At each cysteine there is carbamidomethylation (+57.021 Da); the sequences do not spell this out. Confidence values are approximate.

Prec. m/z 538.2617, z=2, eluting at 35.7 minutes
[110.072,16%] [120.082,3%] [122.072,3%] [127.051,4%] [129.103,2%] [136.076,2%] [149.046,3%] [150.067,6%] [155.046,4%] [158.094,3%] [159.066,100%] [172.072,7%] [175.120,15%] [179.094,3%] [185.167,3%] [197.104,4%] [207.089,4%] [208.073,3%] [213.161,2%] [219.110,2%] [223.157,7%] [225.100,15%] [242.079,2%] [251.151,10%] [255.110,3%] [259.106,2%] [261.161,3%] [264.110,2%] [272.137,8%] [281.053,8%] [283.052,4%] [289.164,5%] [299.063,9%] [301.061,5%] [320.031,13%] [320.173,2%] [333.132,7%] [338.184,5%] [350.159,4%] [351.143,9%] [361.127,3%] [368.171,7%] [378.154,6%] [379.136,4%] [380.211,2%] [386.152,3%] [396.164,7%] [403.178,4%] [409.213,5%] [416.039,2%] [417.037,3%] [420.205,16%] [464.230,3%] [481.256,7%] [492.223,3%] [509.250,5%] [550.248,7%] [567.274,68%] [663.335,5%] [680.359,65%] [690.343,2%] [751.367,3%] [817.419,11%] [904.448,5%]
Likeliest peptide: GNSHLFMNR
Conf.: 0.99
Chemical formula: C45H70N16O13S; Share of listed intensity explained: 61%; Bonds covered: 7 of 8; Protein: General transcription factor IIH subunit 3 (GTF2H3, Q13889); Residues: 45-53; Residues the ladder does not order: G1-N2
Fragment matches: {"110.072": "immonium H", "120.082": "immonium F", "155.046": "b2-NH3", "158.094": "y1-NH3", "172.072": "b2", "175.120": "y1", "197.104": "internal-SH-CO", "207.089": "internal-SH-H2O", "223.157": "internal-HL-CO", "225.100": "internal-SH", "242.079": "b3-NH3", "251.151": "internal-HL", "259.106": "b3", "261.161": "internal-LF", "272.137": "y2-NH3", "289.164": "y2", "320.173": "internal-SHL-H2O", "338.184": "internal-SHL", "368.171": "a4", "378.154": "b4-H2O", "379.136": "b4-NH3", "396.164": "b4", "403.178": "y3-NH3", "409.213": "y6++", "420.205": "y3", "481.256": "a5", "492.223": "b5-NH3", "509.250": "b5", "550.248": "y4-NH3", "567.274": "y4", "663.335": "y5-NH3", "680.359": "y5", "817.419": "y6", "904.448": "y7"}

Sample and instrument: The sample analysed here came from Homo sapiens. Fragmentation method: HCD.